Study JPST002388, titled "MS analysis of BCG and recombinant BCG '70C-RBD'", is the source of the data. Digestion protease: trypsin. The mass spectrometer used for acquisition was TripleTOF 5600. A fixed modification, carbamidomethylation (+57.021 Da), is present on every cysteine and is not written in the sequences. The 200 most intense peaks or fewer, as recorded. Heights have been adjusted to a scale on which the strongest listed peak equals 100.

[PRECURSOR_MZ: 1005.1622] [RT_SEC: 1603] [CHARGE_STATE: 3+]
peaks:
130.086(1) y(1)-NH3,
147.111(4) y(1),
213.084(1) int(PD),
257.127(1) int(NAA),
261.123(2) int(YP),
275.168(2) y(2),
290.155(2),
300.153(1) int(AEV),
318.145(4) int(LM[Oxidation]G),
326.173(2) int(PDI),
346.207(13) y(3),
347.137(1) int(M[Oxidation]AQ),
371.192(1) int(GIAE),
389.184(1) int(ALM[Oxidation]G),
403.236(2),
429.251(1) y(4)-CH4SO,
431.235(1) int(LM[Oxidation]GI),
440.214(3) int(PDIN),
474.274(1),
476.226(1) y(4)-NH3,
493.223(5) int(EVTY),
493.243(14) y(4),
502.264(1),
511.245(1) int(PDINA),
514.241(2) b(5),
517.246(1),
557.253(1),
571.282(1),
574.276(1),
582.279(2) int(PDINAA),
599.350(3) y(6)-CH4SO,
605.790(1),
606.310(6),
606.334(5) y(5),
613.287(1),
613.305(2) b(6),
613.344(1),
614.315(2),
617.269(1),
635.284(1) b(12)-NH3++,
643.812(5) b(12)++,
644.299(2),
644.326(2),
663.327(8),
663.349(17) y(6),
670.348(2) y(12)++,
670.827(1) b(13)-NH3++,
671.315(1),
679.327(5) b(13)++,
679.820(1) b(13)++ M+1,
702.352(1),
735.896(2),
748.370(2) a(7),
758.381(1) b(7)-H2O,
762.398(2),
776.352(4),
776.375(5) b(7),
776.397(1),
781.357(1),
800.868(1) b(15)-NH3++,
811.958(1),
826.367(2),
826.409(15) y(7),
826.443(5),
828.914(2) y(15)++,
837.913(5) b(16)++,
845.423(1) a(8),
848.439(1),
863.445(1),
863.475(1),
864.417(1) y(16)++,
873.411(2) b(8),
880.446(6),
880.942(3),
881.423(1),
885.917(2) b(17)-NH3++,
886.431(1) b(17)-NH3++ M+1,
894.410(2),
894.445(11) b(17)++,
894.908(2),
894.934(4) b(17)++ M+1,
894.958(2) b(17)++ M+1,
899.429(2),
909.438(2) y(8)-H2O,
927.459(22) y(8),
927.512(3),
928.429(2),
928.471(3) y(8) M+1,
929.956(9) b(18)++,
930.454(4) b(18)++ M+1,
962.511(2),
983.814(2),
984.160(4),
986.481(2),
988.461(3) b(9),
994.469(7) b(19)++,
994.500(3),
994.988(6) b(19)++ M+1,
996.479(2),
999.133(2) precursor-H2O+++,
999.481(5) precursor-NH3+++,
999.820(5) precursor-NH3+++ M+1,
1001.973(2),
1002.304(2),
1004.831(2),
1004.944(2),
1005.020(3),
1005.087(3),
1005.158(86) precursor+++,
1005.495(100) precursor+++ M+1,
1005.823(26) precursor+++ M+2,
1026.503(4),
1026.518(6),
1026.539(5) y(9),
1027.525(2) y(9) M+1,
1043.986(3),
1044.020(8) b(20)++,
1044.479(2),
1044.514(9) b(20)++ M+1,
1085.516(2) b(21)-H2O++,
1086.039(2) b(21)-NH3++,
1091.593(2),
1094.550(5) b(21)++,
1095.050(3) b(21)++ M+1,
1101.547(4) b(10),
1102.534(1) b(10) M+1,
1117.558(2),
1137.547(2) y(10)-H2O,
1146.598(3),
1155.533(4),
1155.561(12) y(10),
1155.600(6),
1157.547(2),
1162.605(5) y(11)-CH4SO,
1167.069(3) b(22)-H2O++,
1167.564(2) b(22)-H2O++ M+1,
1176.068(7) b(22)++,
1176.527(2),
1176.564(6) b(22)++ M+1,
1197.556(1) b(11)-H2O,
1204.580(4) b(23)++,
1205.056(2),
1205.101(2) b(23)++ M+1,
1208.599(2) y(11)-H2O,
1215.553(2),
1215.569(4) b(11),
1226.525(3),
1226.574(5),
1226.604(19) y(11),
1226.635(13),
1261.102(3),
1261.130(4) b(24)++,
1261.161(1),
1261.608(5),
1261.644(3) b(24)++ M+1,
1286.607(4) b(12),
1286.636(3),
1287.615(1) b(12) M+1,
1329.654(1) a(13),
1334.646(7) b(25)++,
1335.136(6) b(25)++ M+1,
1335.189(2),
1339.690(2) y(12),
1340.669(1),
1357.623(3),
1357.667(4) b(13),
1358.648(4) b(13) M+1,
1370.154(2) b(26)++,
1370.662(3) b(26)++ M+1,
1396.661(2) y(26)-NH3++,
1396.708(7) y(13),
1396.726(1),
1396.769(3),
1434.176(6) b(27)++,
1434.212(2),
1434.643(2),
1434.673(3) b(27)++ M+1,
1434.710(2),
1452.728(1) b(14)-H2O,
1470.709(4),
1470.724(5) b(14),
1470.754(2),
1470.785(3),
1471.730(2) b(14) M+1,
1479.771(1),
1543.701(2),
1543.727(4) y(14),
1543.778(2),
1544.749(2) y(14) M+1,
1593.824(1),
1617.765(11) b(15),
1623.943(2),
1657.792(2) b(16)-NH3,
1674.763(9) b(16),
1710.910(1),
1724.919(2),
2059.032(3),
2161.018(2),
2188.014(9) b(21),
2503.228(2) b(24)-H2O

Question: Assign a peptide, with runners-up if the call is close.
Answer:
1) FGATHVYPDINAALM[Oxidation]GIAEVTYGLM[Oxidation]AQK [99%]

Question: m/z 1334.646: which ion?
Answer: mz=1334.646; ion=b(25)++; description=the first 25 residues (FGATHVYPDINAALMGIAEVTYGLM), charge 2+